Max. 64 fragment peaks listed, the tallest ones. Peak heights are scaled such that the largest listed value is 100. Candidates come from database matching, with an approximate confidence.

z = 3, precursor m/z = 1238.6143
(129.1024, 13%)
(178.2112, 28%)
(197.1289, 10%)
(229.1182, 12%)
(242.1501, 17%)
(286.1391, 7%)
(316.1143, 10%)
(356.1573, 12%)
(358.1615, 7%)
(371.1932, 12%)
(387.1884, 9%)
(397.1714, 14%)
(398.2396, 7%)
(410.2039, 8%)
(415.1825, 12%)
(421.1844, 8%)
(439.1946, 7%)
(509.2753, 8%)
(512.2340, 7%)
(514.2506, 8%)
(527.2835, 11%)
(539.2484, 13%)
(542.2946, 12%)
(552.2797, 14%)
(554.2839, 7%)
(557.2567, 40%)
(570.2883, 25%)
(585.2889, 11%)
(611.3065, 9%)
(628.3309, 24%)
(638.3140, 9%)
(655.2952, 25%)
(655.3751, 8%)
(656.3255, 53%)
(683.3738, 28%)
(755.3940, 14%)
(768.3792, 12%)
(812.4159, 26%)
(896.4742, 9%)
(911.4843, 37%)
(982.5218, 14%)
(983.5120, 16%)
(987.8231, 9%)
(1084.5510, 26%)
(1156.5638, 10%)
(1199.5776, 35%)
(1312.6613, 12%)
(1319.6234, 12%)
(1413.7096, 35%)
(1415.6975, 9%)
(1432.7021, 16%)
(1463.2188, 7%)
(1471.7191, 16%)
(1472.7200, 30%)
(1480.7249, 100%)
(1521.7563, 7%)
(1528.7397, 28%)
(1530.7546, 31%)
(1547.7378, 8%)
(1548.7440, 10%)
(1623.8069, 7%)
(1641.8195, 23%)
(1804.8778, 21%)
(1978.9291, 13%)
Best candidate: unassigned
Measured neutral mass: 3712.821 Da

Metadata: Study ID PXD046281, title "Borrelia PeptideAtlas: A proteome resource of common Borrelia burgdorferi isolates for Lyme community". The sample was sourced from Borreliella burgdorferi.